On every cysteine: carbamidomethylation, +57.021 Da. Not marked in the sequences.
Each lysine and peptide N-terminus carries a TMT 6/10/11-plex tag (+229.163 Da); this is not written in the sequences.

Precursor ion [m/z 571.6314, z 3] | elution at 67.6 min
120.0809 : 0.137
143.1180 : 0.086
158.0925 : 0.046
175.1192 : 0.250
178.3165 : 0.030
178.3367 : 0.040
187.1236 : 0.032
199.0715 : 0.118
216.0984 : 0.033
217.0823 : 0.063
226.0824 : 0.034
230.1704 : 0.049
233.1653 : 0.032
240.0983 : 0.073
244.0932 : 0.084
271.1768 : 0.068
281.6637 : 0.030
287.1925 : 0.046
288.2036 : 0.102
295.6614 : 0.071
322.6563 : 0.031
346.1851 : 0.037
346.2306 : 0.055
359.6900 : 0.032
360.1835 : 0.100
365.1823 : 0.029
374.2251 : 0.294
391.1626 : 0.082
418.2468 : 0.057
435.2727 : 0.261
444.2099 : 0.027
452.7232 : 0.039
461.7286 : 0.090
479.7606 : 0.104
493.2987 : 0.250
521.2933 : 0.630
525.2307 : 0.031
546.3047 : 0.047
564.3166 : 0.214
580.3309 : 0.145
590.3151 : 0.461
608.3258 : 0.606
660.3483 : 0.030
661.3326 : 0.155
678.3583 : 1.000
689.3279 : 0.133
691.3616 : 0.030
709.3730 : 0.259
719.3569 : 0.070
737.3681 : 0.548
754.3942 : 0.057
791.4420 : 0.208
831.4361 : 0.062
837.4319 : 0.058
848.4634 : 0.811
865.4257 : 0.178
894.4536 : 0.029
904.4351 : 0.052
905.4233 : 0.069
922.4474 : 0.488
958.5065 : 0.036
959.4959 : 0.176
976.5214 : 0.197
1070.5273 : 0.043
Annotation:
ion	m/z
immonium F	120.0809
y1-NH3	158.0925
y1	175.1192
int(SE-H2O)	199.0715
int(NE-CO)	216.0984
int(SE)	217.0823
int(NE-H2O)	226.0824
whole tag	230.1704
int(NE)	244.0932
y2-NH3	271.1768
b1	287.1925
y2	288.2036
a2	346.2306
b2	374.2251
int(NEF)	391.1626
y3-NH3	418.2468
y3	435.2727
y8-H2O++	479.7606
a3	493.2987
b3	521.2933
y4-H2O	546.3047
y4	564.3166
a4	580.3309
b4-H2O	590.3151
b4	608.3258
y5-H2O	660.3483
y5-NH3	661.3326
y5	678.3583
a5	709.3730
b5-H2O	719.3569
b5	737.3681
y6	791.4420
y7-NH3	831.4361
a6	837.4319
y7	848.4634
b6	865.4257
a7	894.4536
b7-H2O	904.4351
b7-NH3	905.4233
b7	922.4474
y8-H2O	958.5065
y8-NH3	959.4959
y8	976.5214
Match: GSFSEQGINEFLR
Estimated probability: 99%
Mods: only the fixed ones; Calculated monoisotopic mass: 1711.8732 Da; Mass error: -0.5 ppm; Share of listed intensity explained: 89%; Bond coverage: 12 of 12; Source protein: Protein disulfide-isomerase A6 (PDIA6, Q15084); Protein's organism: Homo sapiens; Observed mass: 1711.872 Da; Order taken from the database: none

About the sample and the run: Sampled organism(s): Homo sapiens. Conditions of this sample: material: cultured cells. The digestion used trypsin. Recorded with HCD fragmentation (instrument: Orbitrap Fusion Lumos).